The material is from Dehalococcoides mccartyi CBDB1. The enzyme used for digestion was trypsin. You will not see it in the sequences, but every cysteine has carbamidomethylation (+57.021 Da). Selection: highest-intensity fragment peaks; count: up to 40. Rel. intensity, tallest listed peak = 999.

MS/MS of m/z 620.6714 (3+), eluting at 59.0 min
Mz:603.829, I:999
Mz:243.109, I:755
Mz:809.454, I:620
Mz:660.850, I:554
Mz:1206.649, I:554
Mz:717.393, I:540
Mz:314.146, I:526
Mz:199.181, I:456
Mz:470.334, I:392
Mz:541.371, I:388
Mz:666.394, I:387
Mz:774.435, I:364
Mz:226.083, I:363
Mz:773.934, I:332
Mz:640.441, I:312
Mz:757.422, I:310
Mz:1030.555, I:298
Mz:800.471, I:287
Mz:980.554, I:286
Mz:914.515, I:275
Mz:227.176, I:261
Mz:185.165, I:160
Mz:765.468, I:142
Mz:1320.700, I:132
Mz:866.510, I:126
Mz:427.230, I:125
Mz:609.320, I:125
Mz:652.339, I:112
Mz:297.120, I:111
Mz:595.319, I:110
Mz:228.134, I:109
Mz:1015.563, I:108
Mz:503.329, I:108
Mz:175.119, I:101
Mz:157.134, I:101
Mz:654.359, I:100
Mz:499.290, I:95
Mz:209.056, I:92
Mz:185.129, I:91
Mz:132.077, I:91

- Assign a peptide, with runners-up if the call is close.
    NQAILNPENTVYSIKR, 99%

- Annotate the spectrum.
  603.829 y10 2+, 243.109 b2, 809.454 y14 2+, 660.850 y11 2+, 1206.649 y10, 717.393 y12 2+, 314.146 b3, 199.181 IL-CO internal, 666.394 y5, 774.435 y13 2+ isotope, 226.083 b2-NH3, 773.934 y13 2+, 980.554 y8, 227.176 IL internal, 765.468 y6, 1320.700 y11, 866.510 y7, 427.230 b4, 652.339 y11-NH3 2+, 297.120 b3-NH3, 595.319 y10-NH3 2+, 228.134 LN internal, 503.329 y4, 175.119 y1, 157.134 AI-CO internal, 654.359 b6, 185.129 AI internal

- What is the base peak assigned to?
  What appears at m/z 603.829 is y10 2+, namely the last 10 residues (PENTVYSIKR), charge 2+.

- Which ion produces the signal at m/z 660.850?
  The peak at m/z 660.850 comes from y11 2+, that is, the last 11 residues (NPENTVYSIKR), charge 2+.

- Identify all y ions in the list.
  y1, y4, y5, y6, y7, y8, y10, y11, y12, y13 and y14.